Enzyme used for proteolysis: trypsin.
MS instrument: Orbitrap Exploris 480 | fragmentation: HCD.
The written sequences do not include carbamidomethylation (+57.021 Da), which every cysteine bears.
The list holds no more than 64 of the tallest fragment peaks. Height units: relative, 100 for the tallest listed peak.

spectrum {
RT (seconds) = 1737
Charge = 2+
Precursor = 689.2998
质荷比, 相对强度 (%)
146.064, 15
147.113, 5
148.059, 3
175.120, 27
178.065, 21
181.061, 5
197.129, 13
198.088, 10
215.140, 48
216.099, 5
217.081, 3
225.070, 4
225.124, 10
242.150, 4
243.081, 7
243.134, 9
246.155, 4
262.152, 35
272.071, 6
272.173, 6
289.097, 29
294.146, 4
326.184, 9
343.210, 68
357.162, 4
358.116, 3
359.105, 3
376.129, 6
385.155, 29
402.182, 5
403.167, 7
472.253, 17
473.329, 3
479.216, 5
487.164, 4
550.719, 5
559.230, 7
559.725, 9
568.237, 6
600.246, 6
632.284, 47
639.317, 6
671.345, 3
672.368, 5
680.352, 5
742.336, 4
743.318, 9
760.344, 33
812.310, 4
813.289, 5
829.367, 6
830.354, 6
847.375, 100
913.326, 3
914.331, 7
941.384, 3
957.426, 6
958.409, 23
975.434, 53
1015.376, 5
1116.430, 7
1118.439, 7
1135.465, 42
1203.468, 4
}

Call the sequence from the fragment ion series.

For the precursor at m/z 689.2998 in charge state 2+, the neutral mass is 1376.585 Da.

y ions, from the C-terminus, starting at water plus a proton (19.018):
y1 175.120: +156.102 = R
y2 246.155: +71.035 = A
y3 343.210: +97.055 = P
y4 472.253: +129.043 = E
y5 632.284: +160.031 = C(+57.02)
y6 760.344: +128.060 = Q
y7 847.375: +87.031 = S
y8 975.434: +128.059 = Q
y9 1135.465: +160.031 = C(+57.02)
From the final y ion to the whole peptide (MH+): 242.13 = a gap that could be E + L/I, or K + N

b ions, from the N-terminus, starting at a proton (1.007):
b2 243.134: +242.127 = a gap that could be E + L/I, or K + N
b3 403.167: +160.033 = C(+57.02)

Sequence with mass gaps: {242.127}CQSQCEPAR.

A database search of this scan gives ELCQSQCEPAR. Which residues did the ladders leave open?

EL accounts for the 242.127 gap (calc. 242.127).
Its calculated mass is 1376.581 Da, and the precursor gives 1376.585.

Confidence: 99%
Annotated peaks:
847.38	y7
343.21	y3
975.43	y8
215.14	a2
632.28	y5
1135.47	y9
760.34	y6
385.16	b3-H2O
289.10	internal CQ
175.12	y1
958.41	y8-NH3
472.25	y4
225.12	b2-H2O
198.09	internal QS-H2O
559.73	y9-NH3²⁺
326.18	y3-NH3
743.32	y6-NH3
243.13	b2
1118.44	y9-NH3
403.17	b3
559.23	y9-H2O²⁺
830.35	y7-NH3
957.43	y8-H2O
376.13	internal CQS
568.24	y9²⁺
600.25	b5-H2O
829.37	y7-H2O
402.18	internal LCQ
479.22	y8-H2O²⁺
216.10	internal QS
246.16	y2
742.34	y6-H2O
358.12	internal CQS-H2O